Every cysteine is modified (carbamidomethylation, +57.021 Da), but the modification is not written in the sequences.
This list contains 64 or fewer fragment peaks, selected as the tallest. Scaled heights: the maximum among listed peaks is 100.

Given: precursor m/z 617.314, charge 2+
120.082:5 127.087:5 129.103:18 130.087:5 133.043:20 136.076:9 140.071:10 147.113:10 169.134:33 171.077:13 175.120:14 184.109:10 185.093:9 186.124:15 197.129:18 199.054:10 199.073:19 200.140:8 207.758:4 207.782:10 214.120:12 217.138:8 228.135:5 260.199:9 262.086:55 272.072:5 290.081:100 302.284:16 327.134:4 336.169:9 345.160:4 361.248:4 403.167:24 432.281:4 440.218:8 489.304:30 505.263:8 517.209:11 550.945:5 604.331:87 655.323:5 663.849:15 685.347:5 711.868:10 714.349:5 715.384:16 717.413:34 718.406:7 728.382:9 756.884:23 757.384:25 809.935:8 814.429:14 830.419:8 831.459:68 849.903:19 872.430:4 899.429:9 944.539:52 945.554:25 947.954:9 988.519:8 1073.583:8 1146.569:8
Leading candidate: CEININ[Deamidated]GATLK
Conf.: near certain
Modified residues: deamidation on N6 | Theoretical neutral mass: 1232.6071 Da | Backbone bonds with an ion: 10 of 10 | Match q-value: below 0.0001 | Source protein: Fibrillin-1 (FBN1, P35555) | Taxon: Homo sapiens | Measured neutral mass: 1232.613 Da
Marked peaks:
m/z 129.10: y1-H2O
m/z 130.09: y1-NH3
m/z 133.04: a1
m/z 147.11: y1
m/z 200.14: int(IN-CO)
m/z 228.14: int(IN)
m/z 260.20: y2
m/z 262.09: a2
m/z 272.07: b2-H2O
m/z 290.08: b2
m/z 361.25: y3
m/z 403.17: b3
m/z 432.28: y4
m/z 489.30: y5
m/z 517.21: b4
m/z 604.33: y6
m/z 717.41: y7
m/z 814.43: y8-NH3
m/z 831.46: y8
m/z 944.54: y9
m/z 1073.58: y10

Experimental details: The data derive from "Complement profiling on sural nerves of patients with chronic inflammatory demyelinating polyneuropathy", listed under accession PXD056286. Source organism: Homo sapiens. Protein cleavage by trypsin. Spectra were recorded on Q Exactive HF using HCD fragmentation.